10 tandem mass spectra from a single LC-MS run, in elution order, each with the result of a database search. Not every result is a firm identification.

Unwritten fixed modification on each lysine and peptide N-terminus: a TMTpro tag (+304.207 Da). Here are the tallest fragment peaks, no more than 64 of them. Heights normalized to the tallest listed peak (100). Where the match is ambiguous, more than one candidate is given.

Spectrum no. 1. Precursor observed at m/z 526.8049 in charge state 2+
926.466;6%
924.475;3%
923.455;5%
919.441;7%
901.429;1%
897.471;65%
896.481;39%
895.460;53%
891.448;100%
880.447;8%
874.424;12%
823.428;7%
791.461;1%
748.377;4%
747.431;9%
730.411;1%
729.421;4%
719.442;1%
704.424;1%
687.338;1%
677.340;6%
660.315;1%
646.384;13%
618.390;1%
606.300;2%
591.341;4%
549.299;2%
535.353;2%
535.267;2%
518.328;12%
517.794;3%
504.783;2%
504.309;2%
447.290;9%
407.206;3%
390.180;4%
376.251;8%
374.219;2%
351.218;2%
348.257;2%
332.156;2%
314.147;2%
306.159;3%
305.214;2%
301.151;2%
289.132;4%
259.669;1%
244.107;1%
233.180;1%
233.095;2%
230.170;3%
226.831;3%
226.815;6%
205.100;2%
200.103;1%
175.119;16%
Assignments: 175.119 (y1); 549.299 (y5); 376.251 (b1); 504.309 (b2); 591.341 (b3); 704.424 (b4); 791.461 (b5); 332.156 (y3-NH3); 348.257 (a1); 517.794 (p-H2O++); 305.214 (cleaved tag)
Top hit: AQSISSR (leaning)

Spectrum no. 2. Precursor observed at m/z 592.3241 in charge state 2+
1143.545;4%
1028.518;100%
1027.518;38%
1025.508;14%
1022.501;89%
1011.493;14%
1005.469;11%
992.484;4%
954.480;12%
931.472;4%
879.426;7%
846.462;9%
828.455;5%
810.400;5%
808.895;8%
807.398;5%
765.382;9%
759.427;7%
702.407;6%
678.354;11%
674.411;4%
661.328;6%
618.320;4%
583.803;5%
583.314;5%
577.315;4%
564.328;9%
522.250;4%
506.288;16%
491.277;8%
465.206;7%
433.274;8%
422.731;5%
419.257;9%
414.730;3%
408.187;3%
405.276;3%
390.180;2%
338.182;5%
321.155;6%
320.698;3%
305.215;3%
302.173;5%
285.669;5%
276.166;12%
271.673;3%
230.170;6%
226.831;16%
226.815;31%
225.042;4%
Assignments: 338.182 (y2); 678.354 (y6); 765.382 (y7); 419.257 (b1); 506.288 (b2); 702.407 (b4); 759.427 (b5); 846.462 (b6); 321.155 (y2-NH3); 408.187 (y3-NH3); 465.206 (y4-NH3); 661.328 (y6-NH3); 828.455 (b6-H2O); 992.484 (b7-NH3); 674.411 (a4); 583.314 (p-H2O++); 583.803 (p-NH3++); 305.215 (cleaved tag)
Top hit: NSPVGSYR (fairly confident)
Precursor error: +1.6 ppm
Order not shown by the fragments: P3-V4, Y7-R8

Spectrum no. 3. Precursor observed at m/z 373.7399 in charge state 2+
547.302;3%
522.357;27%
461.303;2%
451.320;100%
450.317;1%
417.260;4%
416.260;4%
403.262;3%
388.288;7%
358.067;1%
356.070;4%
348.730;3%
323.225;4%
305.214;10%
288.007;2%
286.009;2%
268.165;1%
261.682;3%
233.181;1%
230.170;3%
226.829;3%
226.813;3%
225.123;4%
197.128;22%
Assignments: nothing assigned
Top hit: not identified

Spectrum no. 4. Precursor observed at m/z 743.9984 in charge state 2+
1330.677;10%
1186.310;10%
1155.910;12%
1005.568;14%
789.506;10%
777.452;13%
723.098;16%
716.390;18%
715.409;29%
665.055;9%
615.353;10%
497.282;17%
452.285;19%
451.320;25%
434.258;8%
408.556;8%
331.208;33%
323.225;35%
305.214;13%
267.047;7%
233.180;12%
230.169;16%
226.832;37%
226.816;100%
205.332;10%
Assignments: nothing assigned
Top hit: unidentified

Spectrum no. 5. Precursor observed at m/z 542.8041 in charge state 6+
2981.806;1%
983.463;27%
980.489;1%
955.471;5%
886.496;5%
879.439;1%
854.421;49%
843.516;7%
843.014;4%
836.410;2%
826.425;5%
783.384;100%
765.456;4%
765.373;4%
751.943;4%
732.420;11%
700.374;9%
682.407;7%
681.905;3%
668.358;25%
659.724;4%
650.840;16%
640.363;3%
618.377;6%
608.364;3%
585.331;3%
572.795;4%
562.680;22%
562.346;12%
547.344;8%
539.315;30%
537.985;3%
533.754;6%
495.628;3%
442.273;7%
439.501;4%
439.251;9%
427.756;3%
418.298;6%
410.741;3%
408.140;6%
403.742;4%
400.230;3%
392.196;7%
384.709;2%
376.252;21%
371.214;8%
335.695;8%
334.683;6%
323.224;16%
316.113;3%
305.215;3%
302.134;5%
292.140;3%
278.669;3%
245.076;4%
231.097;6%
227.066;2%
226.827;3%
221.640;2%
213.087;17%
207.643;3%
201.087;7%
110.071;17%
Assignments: nothing assigned
Top hit: no confident match

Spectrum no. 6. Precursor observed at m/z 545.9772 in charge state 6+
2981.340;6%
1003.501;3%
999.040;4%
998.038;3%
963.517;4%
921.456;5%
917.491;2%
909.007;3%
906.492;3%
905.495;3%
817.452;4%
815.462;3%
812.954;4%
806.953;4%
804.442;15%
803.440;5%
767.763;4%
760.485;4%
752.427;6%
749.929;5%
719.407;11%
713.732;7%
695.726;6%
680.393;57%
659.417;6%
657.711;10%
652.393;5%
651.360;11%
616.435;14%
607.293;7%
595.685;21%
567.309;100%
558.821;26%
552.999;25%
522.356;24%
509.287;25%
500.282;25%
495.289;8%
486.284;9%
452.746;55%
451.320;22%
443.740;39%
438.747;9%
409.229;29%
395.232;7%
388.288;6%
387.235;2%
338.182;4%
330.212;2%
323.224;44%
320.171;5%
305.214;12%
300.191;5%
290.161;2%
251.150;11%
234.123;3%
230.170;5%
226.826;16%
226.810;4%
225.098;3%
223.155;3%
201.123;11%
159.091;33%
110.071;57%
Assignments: nothing assigned
Top hit: no peptide assigned

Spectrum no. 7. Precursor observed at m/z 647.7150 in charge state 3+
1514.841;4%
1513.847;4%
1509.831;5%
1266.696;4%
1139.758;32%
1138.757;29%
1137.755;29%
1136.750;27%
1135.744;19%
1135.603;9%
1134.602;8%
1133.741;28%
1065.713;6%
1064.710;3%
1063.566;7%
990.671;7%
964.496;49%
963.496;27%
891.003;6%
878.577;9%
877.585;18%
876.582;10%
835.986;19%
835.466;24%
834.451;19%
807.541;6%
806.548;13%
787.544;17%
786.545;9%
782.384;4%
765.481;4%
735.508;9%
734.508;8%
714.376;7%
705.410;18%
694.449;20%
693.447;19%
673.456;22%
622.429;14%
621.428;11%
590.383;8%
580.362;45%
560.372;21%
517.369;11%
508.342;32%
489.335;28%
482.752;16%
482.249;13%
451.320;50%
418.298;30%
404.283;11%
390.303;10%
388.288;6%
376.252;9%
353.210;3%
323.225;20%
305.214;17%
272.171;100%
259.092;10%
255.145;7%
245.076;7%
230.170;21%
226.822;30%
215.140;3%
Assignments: nothing assigned
Top hit: unidentified
Part of the spectrum fits: LAALIGK (2+), giving 451.320 (y1); 489.335 (b2); 508.342 (y2); 560.372 (b3); 621.428 (y3); 673.456 (b4); 734.508 (y4); 786.545 (b5); 876.582 (y6)

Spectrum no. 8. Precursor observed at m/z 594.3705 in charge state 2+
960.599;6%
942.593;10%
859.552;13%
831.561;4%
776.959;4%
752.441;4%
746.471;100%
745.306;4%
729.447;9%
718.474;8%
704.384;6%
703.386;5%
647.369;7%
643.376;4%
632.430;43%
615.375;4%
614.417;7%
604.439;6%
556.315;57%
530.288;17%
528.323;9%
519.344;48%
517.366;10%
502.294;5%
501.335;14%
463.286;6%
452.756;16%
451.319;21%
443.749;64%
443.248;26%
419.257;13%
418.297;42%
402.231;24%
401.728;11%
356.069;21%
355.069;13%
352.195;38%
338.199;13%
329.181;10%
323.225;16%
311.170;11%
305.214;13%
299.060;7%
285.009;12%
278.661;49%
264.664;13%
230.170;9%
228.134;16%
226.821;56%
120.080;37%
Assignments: nothing assigned
Top hit: not identified

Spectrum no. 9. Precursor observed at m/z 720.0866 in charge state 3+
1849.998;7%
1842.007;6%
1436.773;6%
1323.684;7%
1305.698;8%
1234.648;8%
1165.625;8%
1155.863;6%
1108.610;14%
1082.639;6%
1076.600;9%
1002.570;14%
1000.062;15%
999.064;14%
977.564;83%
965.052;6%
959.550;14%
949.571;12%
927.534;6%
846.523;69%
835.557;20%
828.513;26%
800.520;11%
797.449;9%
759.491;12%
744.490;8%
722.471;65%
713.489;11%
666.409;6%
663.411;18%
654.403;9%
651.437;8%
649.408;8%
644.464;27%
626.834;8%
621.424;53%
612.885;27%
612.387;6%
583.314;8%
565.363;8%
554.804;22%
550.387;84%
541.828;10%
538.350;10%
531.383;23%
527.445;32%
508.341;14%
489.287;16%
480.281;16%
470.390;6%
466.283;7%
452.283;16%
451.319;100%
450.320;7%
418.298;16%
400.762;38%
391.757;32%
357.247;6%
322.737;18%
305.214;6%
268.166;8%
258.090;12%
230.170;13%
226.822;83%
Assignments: nothing assigned
Top hit: no confident match

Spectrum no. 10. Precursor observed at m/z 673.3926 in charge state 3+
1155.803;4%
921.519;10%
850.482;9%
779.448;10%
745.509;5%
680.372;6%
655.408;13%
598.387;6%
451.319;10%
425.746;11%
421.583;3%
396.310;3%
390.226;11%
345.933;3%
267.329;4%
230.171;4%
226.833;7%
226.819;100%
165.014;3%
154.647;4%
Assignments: 451.319 (y1); 598.387 (y2); 655.408 (y3); 680.372 (b3); 779.448 (b4); 850.482 (b5); 921.519 (b6)
Top hit: MIMVAALDTLGFK (confident)
Precursor error: -2.1 ppm
Order not shown by the fragments: M1-M3, L7-L10

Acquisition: The sample comes from Bdellovibrio bacteriovorus HD100. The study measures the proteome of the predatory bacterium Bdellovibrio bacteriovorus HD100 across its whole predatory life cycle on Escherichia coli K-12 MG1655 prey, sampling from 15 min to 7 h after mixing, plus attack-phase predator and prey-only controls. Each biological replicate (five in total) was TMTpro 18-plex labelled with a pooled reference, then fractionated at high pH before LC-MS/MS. The protein sample was treated with trypsin for digestion. Recorded on Orbitrap Fusion Lumos.